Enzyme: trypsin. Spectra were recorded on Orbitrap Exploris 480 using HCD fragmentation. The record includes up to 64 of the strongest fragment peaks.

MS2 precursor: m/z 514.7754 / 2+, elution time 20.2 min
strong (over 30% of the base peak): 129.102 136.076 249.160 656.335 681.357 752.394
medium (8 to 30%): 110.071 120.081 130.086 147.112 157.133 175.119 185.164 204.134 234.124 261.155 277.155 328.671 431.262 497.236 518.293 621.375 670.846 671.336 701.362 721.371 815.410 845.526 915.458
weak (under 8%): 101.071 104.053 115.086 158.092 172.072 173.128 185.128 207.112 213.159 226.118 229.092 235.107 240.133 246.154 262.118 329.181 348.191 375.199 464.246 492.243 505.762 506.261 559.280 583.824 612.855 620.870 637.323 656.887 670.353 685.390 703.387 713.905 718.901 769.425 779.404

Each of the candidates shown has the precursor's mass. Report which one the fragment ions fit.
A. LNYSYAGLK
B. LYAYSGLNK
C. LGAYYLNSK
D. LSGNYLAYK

B, namely LYAYSGLNK.

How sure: 99%
Ions assigned:
129.102 y1-H2O
130.086 y1-NH3
136.076 imm Y
147.112 y1
207.112 int YA-CO
235.107 int YA
249.160 a2
261.155 y2
277.155 b2
348.191 b3
431.262 y4
506.261 precursor-NH3++
518.293 y5
681.357 y6
752.394 y7
915.458 y8